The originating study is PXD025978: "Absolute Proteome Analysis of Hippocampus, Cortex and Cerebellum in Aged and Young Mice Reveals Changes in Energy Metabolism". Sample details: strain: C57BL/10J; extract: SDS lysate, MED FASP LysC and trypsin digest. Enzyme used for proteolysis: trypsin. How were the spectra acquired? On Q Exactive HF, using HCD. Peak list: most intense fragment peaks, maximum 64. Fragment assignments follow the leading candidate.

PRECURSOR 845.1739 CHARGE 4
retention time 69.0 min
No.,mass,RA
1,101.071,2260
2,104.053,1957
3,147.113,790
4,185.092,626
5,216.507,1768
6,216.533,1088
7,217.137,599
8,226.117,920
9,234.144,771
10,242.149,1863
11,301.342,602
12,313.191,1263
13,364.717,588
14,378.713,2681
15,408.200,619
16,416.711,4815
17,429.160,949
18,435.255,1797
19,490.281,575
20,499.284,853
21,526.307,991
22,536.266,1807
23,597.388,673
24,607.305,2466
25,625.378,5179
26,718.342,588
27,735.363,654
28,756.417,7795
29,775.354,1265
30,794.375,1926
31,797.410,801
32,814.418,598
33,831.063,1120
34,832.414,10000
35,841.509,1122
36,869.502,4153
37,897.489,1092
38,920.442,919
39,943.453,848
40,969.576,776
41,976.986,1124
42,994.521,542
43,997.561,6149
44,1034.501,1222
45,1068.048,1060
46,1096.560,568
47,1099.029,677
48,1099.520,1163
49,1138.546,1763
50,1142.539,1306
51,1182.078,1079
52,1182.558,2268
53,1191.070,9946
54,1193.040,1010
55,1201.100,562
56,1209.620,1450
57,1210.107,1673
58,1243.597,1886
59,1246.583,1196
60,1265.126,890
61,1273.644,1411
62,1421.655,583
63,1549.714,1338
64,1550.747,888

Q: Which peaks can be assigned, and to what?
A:
ion	m/z
y1	147.113
y2	234.144
y6	536.266
y7	607.305
y8	735.363
y9	832.414
y9²⁺	416.711
y13	1243.597
y18²⁺	920.442
y19²⁺	976.986
y20²⁺	1034.501
y21²⁺	1099.029
y22²⁺	1142.539
y23²⁺	1191.070
y23³⁺	794.375
b4	526.307
b5	625.378
b5²⁺	313.191
b6	756.417
b6²⁺	378.713
b7	869.502
b7²⁺	435.255
b8	997.561
b8²⁺	499.284
b15²⁺	897.489
b18²⁺	1068.048
b19²⁺	1096.560
b22²⁺	1273.644
y8-NH3	718.342
y9-NH3²⁺	408.200
y10-NH3	943.453
y23-NH3²⁺	1182.558
y24-NH3²⁺	1246.583
b8-H2O²⁺	490.281
b21-NH3²⁺	1201.100
b22-NH3²⁺	1265.126
a1	101.071
a7	841.509
internal PS	185.092
internal QP	226.117
internal LQ	242.149
internal PSED	429.160
imm(M)	104.053

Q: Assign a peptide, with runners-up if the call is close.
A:
  QRLQVMIQPSEDIVRPEN(deam)GPEQPQAGSSASK [95%]

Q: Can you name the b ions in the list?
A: b4, b5, b6, b7, b8, b15, b18, b19 and b22.

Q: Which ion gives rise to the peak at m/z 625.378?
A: m/z 625.378 is identified as b5, representing the first 5 residues (QRLQV), charge 1+.

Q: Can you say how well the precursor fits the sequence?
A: Compared with the calculated m/z (845.1743), the error amounts to -0.5 ppm.